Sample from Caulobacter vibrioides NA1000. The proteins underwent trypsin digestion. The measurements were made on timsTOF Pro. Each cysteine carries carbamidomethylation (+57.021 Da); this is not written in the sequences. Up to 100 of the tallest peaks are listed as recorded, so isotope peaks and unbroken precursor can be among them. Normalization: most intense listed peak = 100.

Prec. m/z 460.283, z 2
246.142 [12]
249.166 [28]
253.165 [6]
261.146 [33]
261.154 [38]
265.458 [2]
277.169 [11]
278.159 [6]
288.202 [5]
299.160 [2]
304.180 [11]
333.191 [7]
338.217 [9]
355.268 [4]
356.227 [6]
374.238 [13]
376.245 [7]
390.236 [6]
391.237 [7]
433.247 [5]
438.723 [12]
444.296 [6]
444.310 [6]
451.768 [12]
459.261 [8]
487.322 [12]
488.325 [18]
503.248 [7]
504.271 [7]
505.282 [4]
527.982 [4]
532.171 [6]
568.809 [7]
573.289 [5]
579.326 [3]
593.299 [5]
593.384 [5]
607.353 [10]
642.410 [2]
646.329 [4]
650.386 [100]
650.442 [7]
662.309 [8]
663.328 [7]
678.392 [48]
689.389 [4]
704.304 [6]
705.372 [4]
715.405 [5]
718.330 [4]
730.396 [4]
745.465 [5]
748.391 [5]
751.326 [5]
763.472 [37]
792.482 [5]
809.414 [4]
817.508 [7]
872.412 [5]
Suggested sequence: GVIYIINK
Chance of being right: 0.99
Other possibilities: nothing close
Bonds covered: 5 of 7 | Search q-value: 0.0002 | Protein match: Large ribosomal subunit protein bL36 (rpmJ, B8H4S1) | Organism: Caulobacter vibrioides | Precursor neutral mass: 918.551 Da | Residues the ladder does not order: G1-V2, N7-K8
Fragment assignments:
- 261.154: y2+ +NK
- 374.238: y3+ +I
- 487.322: y4+ +I
- 650.386: y5+ +Y
- 763.472: y6+ +I
- 433.247: b4+
- 356.227: y3-H2O+
- 451.768: precursor-NH3++
- 390.236: int. IYI